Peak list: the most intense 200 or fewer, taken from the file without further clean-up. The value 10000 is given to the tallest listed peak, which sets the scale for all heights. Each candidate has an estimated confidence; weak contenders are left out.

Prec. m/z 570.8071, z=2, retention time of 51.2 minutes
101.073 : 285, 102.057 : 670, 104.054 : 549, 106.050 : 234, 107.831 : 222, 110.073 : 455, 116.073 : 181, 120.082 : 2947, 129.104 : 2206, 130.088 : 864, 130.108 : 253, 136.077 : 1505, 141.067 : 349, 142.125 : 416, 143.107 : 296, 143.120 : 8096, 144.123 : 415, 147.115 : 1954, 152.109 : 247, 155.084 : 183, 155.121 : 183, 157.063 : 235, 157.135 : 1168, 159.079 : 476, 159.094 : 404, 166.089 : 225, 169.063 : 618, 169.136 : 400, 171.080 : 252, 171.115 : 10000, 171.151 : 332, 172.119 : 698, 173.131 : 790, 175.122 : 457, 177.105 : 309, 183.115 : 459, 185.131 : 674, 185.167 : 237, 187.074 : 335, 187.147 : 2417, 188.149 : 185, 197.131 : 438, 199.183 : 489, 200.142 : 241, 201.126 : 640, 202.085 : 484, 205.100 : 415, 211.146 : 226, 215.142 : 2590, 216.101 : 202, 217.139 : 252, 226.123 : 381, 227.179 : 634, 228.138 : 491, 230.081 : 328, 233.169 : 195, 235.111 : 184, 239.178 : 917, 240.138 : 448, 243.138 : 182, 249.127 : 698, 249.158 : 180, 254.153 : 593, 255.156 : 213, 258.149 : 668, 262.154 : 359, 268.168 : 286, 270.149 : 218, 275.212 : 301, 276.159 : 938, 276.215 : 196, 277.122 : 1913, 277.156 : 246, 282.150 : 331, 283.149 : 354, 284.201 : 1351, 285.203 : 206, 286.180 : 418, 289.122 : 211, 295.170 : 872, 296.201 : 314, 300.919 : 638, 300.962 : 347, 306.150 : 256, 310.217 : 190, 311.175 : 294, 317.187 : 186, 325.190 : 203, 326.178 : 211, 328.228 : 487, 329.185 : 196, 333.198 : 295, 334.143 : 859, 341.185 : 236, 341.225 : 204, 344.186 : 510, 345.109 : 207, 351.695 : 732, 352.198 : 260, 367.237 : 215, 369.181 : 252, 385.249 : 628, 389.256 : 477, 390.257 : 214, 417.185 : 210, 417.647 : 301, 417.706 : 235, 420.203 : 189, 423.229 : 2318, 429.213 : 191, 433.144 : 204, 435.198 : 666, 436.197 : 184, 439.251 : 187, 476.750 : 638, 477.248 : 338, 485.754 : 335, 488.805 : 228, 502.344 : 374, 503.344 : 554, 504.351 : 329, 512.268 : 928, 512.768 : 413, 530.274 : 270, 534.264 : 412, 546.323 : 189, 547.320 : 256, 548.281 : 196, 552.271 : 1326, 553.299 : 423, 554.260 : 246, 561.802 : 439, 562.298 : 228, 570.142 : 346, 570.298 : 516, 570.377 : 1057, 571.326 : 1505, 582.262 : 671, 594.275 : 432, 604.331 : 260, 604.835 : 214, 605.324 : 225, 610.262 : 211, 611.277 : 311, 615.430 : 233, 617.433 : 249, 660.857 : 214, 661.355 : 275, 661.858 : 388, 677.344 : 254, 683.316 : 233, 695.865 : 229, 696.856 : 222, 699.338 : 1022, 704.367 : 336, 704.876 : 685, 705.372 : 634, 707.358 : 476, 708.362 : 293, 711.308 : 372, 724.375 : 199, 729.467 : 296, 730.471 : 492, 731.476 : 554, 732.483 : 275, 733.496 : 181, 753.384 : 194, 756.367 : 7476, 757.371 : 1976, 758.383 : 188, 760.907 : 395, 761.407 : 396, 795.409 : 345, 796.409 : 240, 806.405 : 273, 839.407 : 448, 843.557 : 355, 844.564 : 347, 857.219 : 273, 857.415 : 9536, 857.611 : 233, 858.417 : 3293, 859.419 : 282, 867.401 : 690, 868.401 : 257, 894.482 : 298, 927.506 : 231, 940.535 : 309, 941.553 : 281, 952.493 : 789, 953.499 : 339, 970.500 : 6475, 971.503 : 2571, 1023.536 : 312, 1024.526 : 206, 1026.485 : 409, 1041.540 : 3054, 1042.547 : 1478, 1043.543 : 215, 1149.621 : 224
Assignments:
| m/z | ion |
|---|---|
| 102.057 | immonium E |
| 120.082 | immonium F |
| 129.104 | y1-H2O+ |
| 130.088 | y1-NH3+ |
| 130.108 | y1-H2O+ M+1 |
| 141.067 | internal TG-H2O |
| 143.120 | a2+ |
| 144.123 | a2+ M+1 |
| 147.115 | y1+ |
| 157.135 | internal AL-CO |
| 159.079 | internal TG |
| 171.115 | b2+ |
| 172.119 | b2+ M+1 |
| 177.105 | internal GF-CO |
| 185.131 | internal AL |
| 187.147 | internal LT-CO |
| 188.149 | internal LT-CO M+1 |
| 197.131 | internal LT-H2O |
| 205.100 | internal GF |
| 215.142 | internal LT |
| 249.127 | internal FE-CO |
| 258.149 | y2-H2O+ |
| 268.168 | internal ALT-H2O |
| 276.159 | y2+ |
| 277.122 | internal FE |
| 284.201 | b3+ |
| 285.203 | b3+ M+1 |
| 286.180 | internal ALT |
| 306.150 | internal TGF |
| 334.143 | internal GFE |
| 367.237 | b4-H2O+ |
| 385.249 | b4+ |
| 420.203 | y7-H2O++ |
| 423.229 | y3+ |
| 429.213 | y7++ |
| 476.750 | y8-H2O++ |
| 477.248 | y8-H2O++ M+1 |
| 485.754 | y8++ |
| 512.268 | y9-H2O++ |
| 512.768 | y9-H2O++ M+1 |
| 534.264 | y4-H2O+ |
| 552.271 | y4+ |
| 561.802 | prec-H2O++ |
| 699.338 | y5+ |
| 756.367 | y6+ |
| 757.371 | y6+ M+1 |
| 839.407 | y7-H2O+ |
| 857.415 | y7+ |
| 858.417 | y7+ M+1 |
| 859.419 | y7+ M+2 |
| 952.493 | y8-H2O+ |
| 953.499 | y8-H2O+ M+1 |
| 970.500 | y8+ |
| 971.503 | y8+ M+1 |
| 1023.536 | y9-H2O+ |
| 1041.540 | y9+ |
| 1042.547 | y9+ M+1 |
| 1043.543 | y9+ M+2 |
Match: VALTGFEFEK
Est. probability: 99%
Calculated monoisotopic mass: 1139.5863 Da
Precursor error: +11.7 ppm
Cleavages seen: 9 of 9
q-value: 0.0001
Precursor neutral mass: 1139.600 Da

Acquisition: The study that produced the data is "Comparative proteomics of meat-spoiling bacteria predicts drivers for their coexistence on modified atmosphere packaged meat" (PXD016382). Conditions of this sample: material: bacterial cells; medium: meat simulation medium; time: exponential growth phase. Cleaved with trypsin. The mass spectrometer used was Q Exactive HF-X, with HCD as the fragmentation method.